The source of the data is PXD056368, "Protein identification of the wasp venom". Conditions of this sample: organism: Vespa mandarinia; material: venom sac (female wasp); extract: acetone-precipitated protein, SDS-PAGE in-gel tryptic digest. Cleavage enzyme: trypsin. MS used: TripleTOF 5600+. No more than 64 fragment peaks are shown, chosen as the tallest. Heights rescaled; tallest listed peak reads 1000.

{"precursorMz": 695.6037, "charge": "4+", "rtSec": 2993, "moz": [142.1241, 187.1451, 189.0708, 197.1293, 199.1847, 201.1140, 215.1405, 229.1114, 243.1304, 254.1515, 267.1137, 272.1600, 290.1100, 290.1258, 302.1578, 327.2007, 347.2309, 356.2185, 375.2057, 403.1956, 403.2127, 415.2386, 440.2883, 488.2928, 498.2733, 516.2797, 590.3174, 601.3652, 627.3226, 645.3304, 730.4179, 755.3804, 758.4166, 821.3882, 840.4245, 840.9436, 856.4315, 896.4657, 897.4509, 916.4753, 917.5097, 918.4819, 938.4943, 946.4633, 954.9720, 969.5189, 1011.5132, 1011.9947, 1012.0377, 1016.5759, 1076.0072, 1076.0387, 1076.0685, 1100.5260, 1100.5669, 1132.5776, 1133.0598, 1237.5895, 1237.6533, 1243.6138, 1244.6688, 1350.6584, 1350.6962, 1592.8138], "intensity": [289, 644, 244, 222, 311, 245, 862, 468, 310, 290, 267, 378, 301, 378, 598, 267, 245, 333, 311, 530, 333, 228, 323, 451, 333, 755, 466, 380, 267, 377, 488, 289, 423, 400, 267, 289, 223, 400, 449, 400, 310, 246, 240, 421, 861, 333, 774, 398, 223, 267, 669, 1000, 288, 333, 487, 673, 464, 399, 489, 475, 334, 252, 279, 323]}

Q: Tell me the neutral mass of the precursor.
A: M = (m/z − 1.00728) × 4 = 2778.386 Da.

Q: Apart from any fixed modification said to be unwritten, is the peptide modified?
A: No modifications to list.

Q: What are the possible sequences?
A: ITGMLLEIDNSELLHMLEHNESLK
Certainty: confident, 99%

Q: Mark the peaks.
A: 187.1451 is a2; 189.0708 is GM internal; 197.1293 is b2-H2O; 215.1405 is b2; 243.1304 is y6^3; 254.1515 is b3-H2O; 272.1600 is b3; 347.2309 is y3; 356.2185 is LLE internal; 375.2057 is a4; 403.1956 is b4; 415.2386 is GMLL internal; 488.2928 is a5; 498.2733 is b5-H2O; 516.2797 is b5; 590.3174 is y5; 730.4179 is a7; 755.3804 is y19^3; 758.4166 is b7; 840.4245 is b15^2; 856.4315 is y7; 897.4509 is y15^2; 946.4633 is y16-NH3^2; 954.9720 is y16^2; 969.5189 is y8; 1011.5132 is y17^2; 1076.0387 is y18^2; 1100.5260 is y9; 1100.5669 is b10; 1132.5776 is y19^2; 1237.5895 is y10; 1350.6962 is y11; 1592.8138 is y13

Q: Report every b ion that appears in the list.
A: b2, b3, b4, b5, b7, b10 and b15.

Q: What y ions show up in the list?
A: y3, y5, y6, y7, y8, y9, y10, y11, y13, y15, y16, y17, y18 and y19.